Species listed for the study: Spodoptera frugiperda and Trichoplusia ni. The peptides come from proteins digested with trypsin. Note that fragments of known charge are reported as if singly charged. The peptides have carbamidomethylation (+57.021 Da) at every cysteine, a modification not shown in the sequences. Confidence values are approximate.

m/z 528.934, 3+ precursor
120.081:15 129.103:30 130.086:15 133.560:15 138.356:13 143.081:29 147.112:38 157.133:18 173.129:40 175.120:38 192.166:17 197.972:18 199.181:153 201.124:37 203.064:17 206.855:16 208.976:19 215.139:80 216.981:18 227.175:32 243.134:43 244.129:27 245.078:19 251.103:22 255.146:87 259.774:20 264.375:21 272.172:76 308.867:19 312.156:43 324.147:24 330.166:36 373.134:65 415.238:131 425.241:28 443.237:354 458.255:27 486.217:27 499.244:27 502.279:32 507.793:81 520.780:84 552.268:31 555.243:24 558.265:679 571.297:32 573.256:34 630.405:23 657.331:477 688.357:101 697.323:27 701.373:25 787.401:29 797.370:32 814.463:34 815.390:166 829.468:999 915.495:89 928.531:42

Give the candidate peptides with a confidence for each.
LESIGAEDIVDGNPR [99%]

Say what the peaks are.
173.13 (internal SI-CO), 175.12 (y1), 201.12 (internal SI), 215.14 (a2), 243.13 (b2), 245.08 (internal ED), 255.15 (y2-NH3), 272.17 (y2), 312.16 (b3-H2O), 330.17 (b3), 373.13 (internal GAED), 425.24 (b4-H2O), 443.24 (y4), 558.27 (y5), 657.33 (y6), 797.37 (b8-H2O)